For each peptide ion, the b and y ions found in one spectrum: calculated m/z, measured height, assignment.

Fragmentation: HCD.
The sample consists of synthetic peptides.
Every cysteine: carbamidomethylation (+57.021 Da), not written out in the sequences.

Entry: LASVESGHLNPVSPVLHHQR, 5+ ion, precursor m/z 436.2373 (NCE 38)
175.119 / 56.2 [y(1)]
185.128 / 64.5 [b(2)]
220.622 / 5.0 [y(3)^2]
272.160 / 15.2 [b(3)]
289.151 / 40.6 [y(4)^2]
296.172 / 6.3 [y(7)^3]
303.178 / 26.3 [y(2)]
345.693 / 32.0 [y(5)^2]
395.228 / 14.1 [y(6)^2]
440.236 / 78.0 [y(3)]
443.754 / 52.2 [y(7)^2]
487.270 / 43.0 [y(8)^2]
504.759 / 7.1 [b(10)^2]
577.295 / 100.0 [y(4)]
690.379 / 82.9 [y(5)]
781.384 / 8.5 [b(8)]
789.448 / 36.4 [y(6)]
886.501 / 14.6 [y(7)]
973.533 / 6.5 [y(8)]
1008.511 / 11.8 [b(10)]

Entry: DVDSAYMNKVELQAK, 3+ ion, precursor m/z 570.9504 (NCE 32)
147.113 / 14.8 [y(1)]
215.103 / 38.8 [b(2)]
218.150 / 22.0 [y(2)]
330.130 / 6.3 [b(3)]
346.208 / 8.2 [y(3)]
459.293 / 16.5 [y(4)]
465.274 / 5.0 [y(8)^2]
530.795 / 13.6 [y(9)^2]
588.335 / 21.3 [y(5)]
612.326 / 29.0 [y(10)^2]
647.845 / 22.5 [y(11)^2]
687.404 / 26.4 [y(6)]
691.361 / 27.4 [y(12)^2]
748.874 / 100.0 [y(13)^2]
815.499 / 11.4 [y(7)]
929.541 / 24.1 [y(8)]
1060.582 / 22.3 [y(9)]
1223.645 / 7.7 [y(10)]

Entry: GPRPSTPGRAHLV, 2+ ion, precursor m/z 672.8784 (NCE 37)
155.081 / 14.5 [b(2)]
231.170 / 6.9 [y(2)]
311.183 / 51.6 [b(3)]
368.229 / 10.8 [y(3)]
453.749 / 24.0 [b(9)^2]
517.791 / 9.9 [y(10)^2]
557.797 / 23.5 [b(11)^2]
614.339 / 15.3 [b(12)^2]
749.442 / 31.4 [y(7)]
937.521 / 10.1 [y(9)]
1034.574 / 100.0 [y(10)]

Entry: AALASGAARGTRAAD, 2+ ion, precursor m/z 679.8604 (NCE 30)
143.081 / 8.0 [b(2)]
256.166 / 35.7 [b(3)]
327.203 / 12.6 [b(4)]
432.220 / 4.2 [y(4)]
473.247 / 8.1 [y(10)^2]
516.763 / 6.8 [y(11)^2]
542.293 / 41.9 [b(7)]
542.305 / 41.9 [b(12)^2]
552.281 / 8.5 [y(12)^2]
577.823 / 13.9 [b(13)^2]
590.289 / 18.5 [y(6)]
608.823 / 11.2 [y(13)^2]
613.330 / 100.0 [b(8)]
613.342 / 100.0 [b(14)^2]
644.342 / 4.9 [y(14)^2]
769.432 / 11.0 [b(9)]

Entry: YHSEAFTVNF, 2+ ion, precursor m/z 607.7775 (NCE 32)
166.086 / 100.0 [y(1)]
280.129 / 87.8 [y(2)]
301.130 / 67.6 [b(2)]
388.162 / 21.8 [b(3)]
418.682 / 8.7 [b(7)^2]
517.204 / 19.5 [b(4)]
525.238 / 3.4 [b(9)^2]
588.241 / 70.9 [b(5)]
735.310 / 74.4 [b(6)]
836.357 / 71.6 [b(7)]
935.426 / 92.8 [b(8)]
1049.469 / 12.0 [b(9)]

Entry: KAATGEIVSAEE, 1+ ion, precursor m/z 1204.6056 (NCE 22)
429.246 / 3.1 [b(5)]
558.288 / 20.8 [b(6)]
671.372 / 48.7 [b(7)]
770.441 / 100.0 [b(8)]
857.473 / 37.5 [b(9)]
928.510 / 73.0 [b(10)]
934.436 / 6.4 [y(9)]
1005.474 / 9.8 [y(10)]
1057.552 / 78.3 [b(11)]
1076.511 / 3.9 [y(11)]